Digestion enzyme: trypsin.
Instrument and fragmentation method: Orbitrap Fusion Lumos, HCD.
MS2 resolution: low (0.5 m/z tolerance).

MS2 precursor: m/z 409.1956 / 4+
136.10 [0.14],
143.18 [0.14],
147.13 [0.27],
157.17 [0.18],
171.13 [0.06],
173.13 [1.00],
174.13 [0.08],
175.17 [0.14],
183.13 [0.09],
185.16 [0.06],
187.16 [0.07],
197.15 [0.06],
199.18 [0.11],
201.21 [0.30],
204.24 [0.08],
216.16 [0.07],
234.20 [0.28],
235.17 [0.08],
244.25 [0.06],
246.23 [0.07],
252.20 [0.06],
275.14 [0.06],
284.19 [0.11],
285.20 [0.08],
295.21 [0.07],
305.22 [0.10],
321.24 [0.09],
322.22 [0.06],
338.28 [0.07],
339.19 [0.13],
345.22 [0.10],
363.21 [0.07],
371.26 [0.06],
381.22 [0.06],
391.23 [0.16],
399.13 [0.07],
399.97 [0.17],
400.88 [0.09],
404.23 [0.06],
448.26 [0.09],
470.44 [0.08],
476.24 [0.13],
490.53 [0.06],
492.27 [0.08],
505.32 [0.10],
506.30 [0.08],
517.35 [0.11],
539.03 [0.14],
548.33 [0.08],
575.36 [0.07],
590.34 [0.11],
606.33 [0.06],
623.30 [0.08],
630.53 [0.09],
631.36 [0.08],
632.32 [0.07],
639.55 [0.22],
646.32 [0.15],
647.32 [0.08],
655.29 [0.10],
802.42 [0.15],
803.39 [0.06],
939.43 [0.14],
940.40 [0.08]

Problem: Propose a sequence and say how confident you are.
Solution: GVSLSNHHFYEESK
P(correct): 99%

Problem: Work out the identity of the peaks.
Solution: 147.13 y1 +K; 234.20 y2 +S; 363.21 y3 +E; 492.27 y4 +E; 655.29 y5 +Y; 802.42 y6 +F; 939.43 y7 +H; 470.44 y7^2; 539.03 y8^2 +H; 639.55 y10^2 +SN; 157.17 b2 +GV; 244.25 b3 +S; 345.22 y3-H2O; 339.19 b4-H2O or b7-H2O^2; 136.10 Y immonium; 803.39 y6+i; 940.40 y7+i

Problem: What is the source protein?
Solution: Glucosidase 2 subunit beta (Prkcsh, O08795), residues 22 to 35.

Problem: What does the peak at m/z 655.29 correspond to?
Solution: Peak at m/z 655.29, assigned y5: the last 5 residues (YEESK), charge 1+.

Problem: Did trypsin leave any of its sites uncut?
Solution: None were missed.